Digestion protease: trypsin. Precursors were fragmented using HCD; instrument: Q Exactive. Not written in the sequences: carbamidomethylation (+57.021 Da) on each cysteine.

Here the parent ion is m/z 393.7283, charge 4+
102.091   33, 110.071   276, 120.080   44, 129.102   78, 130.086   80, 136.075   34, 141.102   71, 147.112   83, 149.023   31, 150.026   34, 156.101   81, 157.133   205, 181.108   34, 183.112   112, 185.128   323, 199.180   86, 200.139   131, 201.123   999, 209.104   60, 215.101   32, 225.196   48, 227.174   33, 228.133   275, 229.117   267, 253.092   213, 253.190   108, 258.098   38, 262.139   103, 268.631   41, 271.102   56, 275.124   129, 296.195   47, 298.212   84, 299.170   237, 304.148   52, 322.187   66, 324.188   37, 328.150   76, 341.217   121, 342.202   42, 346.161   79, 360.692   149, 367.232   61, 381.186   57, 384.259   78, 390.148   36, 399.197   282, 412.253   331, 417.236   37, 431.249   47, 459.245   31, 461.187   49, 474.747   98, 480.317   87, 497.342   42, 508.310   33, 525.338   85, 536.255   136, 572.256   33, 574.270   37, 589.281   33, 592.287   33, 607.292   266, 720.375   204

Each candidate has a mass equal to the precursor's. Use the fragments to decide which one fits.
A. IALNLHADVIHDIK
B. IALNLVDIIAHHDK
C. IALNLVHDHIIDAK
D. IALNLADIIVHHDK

B
b and y ions matched to peaks: 5 for A, 15 for B, 6 for C and 10 for D.

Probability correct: 99%
Matched peaks: 147.112 [y1]; 262.139 [y2]; 399.197 [y3]; 536.255 [y4]; 268.631 [y4++]; 607.292 [y5]; 304.148 [y5++]; 720.375 [y6]; 360.692 [y6++]; 417.236 [y7++]; 474.747 [y8++]; 185.128 [b2]; 298.212 [b3]; 412.253 [b4]; 525.338 [b5]; 129.102 [y1-H2O]; 130.086 [y1-NH3]; 381.186 [y3-H2O]; 589.281 [y5-H2O]; 508.310 [b5-NH3]; 157.133 [a2]; 384.259 [a4]; 497.342 [a5]; 181.108 [int(AH-CO)]; 199.180 [int(II-CO)]; 200.139 [int(LN-CO)]; 201.123 [int(DI-CO)]; 209.104 [int(AH)]; 215.101 [int(VD)]; 227.174 [int(II)]; 228.133 [int(LN)]; 229.117 [int(DI)]; 253.092 [int(HD)]; 275.124 [int(HH)]; 299.170 [int(ALN)]; 322.187 [int(IAH)]; 341.217 [int(LNL)]; 342.202 [int(DII)]; 346.161 [int(AHH)]; 390.148 [int(HHD)]; 459.245 [int(IAHH)]; 461.187 [int(AHHD)]; 110.071 [imm(H)]